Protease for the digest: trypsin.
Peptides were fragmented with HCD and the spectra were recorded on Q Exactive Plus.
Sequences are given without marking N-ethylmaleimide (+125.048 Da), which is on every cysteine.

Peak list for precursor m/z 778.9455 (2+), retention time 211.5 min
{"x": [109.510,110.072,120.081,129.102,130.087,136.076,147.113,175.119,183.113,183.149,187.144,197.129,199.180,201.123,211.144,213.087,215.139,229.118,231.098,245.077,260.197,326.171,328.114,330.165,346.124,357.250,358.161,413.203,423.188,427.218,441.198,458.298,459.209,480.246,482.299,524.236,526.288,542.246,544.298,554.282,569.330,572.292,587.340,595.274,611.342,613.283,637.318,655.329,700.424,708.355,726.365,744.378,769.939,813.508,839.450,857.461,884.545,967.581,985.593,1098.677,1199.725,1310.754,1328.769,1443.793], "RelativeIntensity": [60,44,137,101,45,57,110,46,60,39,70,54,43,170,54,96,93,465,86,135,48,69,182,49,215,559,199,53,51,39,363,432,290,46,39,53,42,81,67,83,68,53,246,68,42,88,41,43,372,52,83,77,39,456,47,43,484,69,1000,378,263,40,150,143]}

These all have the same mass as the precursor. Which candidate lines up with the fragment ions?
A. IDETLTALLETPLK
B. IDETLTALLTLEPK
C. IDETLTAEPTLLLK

The answer is A, IDETLTALLETPLK. The counts of b and y ions that match are 19 for A, 16 for B and 14 for C.

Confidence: confident
Labelled peaks:
mz,ion
147.113,y1+
260.197,y2+
357.250,y3+
458.298,y4+
587.340,y5+
700.424,y6+
813.508,y7+
884.545,y8+
985.593,y9+
1098.677,y10+
1199.725,y11+
1328.769,y12+
1443.793,y13+
229.118,b2+
358.161,b3+
459.209,b4+
572.292,b5+
744.378,b7+
857.461,b8+
129.102,y1-H2O+
130.087,y1-NH3+
569.330,y5-H2O+
967.581,y9-H2O+
1310.754,y12-H2O+
441.198,b4-H2O+
554.282,b5-H2O+
655.329,b6-H2O+
726.365,b7-H2O+
839.450,b8-H2O+
201.123,a2+
330.165,a3+
544.298,a5+
769.939,precursor-H2O++
183.149,int(PL-CO)
187.144,int(TL-CO)
197.129,int(TL-H2O)
211.144,int(PL)
213.087,int(ET-H2O)
215.139,int(TL)
231.098,int(ET)
245.077,int(DE)
328.114,int(DET-H2O)
346.124,int(DET)